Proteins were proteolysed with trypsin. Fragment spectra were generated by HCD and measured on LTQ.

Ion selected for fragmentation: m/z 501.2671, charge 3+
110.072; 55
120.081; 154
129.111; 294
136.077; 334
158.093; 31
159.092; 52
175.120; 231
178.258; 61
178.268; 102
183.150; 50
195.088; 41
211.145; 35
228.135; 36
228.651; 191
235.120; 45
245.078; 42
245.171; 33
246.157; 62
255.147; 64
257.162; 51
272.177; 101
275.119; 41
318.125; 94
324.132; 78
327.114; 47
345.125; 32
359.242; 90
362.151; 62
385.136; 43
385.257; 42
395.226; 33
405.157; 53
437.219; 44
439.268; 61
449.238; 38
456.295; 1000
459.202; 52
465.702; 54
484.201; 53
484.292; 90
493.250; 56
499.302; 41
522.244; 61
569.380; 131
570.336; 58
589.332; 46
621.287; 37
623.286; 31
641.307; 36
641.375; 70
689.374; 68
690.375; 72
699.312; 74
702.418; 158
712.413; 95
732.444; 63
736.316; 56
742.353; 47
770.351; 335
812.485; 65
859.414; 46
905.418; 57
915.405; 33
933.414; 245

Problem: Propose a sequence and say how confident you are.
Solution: GHEIFDAYLPLAR
Assignment confidence: 99%

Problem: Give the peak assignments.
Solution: 456.295 (y4); 770.351 (b7); 136.077 (imm. Y); 933.414 (b8); 175.120 (y1); 228.651 (y4^2); 120.081 (imm. F); 569.380 (y5); 359.242 (y3); 324.132 (b3); 699.312 (b6); 732.444 (y6); 246.157 (y2); 439.268 (y4-NH3); 905.418 (a8); 110.072 (imm. H); 183.150 (int(LP-CO)); 742.353 (a7); 437.219 (b4); 195.088 (b2); 211.145 (int(LP)); 915.405 (b8-H2O); 158.093 (y1-NH3)

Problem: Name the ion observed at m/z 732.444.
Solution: The identity of the m/z 732.444 peak is y6: the last 6 residues (YLPLAR), charge 1+.

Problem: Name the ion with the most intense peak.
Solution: m/z 456.295 is labelled y4, which refers to the last 4 residues (PLAR), charge 1+.

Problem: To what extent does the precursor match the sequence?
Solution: Calc. m/z 501.2648, error +4.6 ppm.